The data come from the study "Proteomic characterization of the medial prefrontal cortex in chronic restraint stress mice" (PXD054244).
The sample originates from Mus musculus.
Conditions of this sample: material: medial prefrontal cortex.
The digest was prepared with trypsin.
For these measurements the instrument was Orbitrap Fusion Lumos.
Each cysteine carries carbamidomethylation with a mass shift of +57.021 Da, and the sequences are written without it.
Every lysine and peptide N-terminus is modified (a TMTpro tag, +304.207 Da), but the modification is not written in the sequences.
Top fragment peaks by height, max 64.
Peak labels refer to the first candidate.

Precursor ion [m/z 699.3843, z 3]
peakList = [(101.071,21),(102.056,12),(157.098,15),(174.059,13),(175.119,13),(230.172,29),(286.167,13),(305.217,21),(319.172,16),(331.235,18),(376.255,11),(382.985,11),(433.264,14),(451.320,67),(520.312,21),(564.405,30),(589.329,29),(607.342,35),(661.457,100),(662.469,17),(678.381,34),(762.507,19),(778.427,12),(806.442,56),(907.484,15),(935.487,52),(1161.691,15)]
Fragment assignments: Q immonium 101.071, E immonium 102.056, cleaved tag 305.217, y3++ 331.235, b1 376.255, y1 451.320, b3 520.312, y2 564.405, b4-H2O 589.329, b4 607.342, y3 661.457, b5 678.381, y4 762.507, b6 806.442, a7 907.484, b7 935.487, y8 1161.691
Top candidate: AGSSAQEPSSQTPLK
Confidence in the match: strong
Next best: nothing close
Modifications: only the fixed ones
Elemental formula: C77[13C]14H152N20[15N]4O31
Monoisotopic mass: 2095.1406 Da
Precursor mass error: -4.6 ppm
From protein: C-Jun-amino-terminal kinase-interacting protein 4 (Spag9, Q58A65)
Position in protein: 1253-1267
Species: Mus musculus
Neutral mass: 2095.131 Da